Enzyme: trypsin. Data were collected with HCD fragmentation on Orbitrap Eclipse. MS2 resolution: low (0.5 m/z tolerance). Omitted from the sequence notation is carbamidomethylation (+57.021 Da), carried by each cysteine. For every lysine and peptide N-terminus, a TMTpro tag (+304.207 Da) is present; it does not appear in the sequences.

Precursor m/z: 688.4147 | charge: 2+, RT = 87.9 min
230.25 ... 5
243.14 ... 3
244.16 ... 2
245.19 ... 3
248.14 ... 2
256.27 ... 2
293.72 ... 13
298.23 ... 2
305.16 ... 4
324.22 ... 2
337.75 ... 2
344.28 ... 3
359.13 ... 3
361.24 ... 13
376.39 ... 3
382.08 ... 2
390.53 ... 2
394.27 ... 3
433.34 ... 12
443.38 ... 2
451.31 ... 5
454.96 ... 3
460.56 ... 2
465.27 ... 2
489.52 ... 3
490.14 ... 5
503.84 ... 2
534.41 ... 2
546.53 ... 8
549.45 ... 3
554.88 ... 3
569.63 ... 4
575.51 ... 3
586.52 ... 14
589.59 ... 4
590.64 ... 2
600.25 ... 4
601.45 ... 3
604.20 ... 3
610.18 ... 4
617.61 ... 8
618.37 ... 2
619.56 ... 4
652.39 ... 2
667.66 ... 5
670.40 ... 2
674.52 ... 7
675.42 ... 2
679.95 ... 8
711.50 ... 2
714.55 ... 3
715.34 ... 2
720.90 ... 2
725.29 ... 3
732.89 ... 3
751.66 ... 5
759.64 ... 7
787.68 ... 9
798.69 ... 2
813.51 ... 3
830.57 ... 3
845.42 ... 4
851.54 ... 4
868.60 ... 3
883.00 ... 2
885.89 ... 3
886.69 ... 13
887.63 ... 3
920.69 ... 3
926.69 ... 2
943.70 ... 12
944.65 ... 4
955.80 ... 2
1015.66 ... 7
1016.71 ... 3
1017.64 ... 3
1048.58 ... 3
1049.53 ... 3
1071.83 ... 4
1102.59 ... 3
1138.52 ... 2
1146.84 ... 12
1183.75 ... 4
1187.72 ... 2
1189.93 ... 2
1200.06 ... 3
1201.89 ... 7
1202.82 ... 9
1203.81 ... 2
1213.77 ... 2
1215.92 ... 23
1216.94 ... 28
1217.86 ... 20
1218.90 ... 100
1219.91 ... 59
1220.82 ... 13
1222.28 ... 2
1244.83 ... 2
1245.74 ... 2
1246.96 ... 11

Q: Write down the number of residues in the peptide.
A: Number of residues: 10.

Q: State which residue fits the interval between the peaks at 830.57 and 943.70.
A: A residue mass of 113.08, that of leucine or isoleucine (L/I), matches the observed gap of 113.13.

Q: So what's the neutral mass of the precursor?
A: In daltons, 1374.815, from (m/z − 1.00728) × 2.

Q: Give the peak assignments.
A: 361.24 (y(3)), 830.57 (y(8)), 943.70 (y(9)), 433.34 (b(1)), 546.53 (b(2)), 617.61 (b(3)), 674.52 (b(4)), 787.68 (b(5)), 886.69 (b(6)), 1015.66 (b(7)), 1201.89 (b(9)), 256.27 (y(2)-H2O), 344.28 (y(3)-NH3), 926.69 (y(9)-NH3), 868.60 (b(6)-H2O), 1183.75 (b(9)-H2O), 675.42 (b(4) isotope), 887.63 (b(6) isotope), 944.65 (y(9) isotope), 1016.71 (b(7) isotope)

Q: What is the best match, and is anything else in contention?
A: QLAGLVESVR (very strong)

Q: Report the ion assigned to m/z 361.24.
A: That's y(3) at m/z 361.24, in other words the last 3 residues (SVR), charge 1+.